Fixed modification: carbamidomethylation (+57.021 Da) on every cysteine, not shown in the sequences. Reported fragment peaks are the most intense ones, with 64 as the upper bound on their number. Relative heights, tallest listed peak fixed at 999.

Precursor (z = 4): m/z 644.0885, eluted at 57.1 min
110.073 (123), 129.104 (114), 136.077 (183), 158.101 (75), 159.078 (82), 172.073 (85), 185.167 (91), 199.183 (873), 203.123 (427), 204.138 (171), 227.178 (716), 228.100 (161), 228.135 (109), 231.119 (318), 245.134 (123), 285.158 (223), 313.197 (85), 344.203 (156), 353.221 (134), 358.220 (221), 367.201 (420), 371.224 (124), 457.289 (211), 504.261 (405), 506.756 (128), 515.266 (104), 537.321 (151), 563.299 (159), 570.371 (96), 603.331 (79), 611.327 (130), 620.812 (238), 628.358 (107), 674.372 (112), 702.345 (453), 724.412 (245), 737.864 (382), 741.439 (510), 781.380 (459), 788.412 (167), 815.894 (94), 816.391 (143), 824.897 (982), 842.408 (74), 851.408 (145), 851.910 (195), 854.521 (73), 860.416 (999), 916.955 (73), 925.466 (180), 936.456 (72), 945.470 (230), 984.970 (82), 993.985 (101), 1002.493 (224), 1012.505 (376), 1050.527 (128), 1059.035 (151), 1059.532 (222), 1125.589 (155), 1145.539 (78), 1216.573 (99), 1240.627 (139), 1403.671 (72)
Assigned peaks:
110.073,imm(H)
129.104,y1-H2O
136.077,imm(Y)
159.078,int AS
172.073,int NG
199.183,a2
203.123,int MV-CO
204.138,y2
227.178,b2
228.135,int LN
231.119,int MV
245.134,int LM
285.158,int LNG
344.203,int LMV
358.220,b3
367.201,y3
457.289,b4
504.261,y4
506.756,y9++
563.299,y10++
570.371,b5
603.331,y5
620.812,y11++
674.372,y6
702.345,y12++
724.412,b7-NH3
737.864,y13++
741.439,b7
781.380,y14++
788.412,y7
815.894,y15-H2O++
816.391,y15-NH3++
824.897,y15++
851.408,y16-H2O++
851.910,y16-NH3++
854.521,b8
860.416,y16++
916.955,y17++
925.466,y8
936.456,y18-H2O++
945.470,y18++
993.985,y19-NH3++
1002.493,y19++
1012.505,y9
1050.527,y20-NH3++
1059.035,y20++
1059.532,y20++ isotope
1125.589,y10
1240.627,y11
1403.671,y12
Shortlist: {"ILMVLNGLASSAYN(deam)ISHNAVHYGK": 0.99}
Molecular formula: C115H181N31O34S
Precursor mass error: +5.5 ppm
Backbone bonds with an ion: 21 of 23
Protein match: Carbohydrate sulfotransferase 9 (CHST9, Q7L1S5)
Residues: 230-253
Protein's organism: Homo sapiens

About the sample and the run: The sample comes from Homo sapiens. Enzyme used for proteolysis: trypsin. Precursors were fragmented using HCD.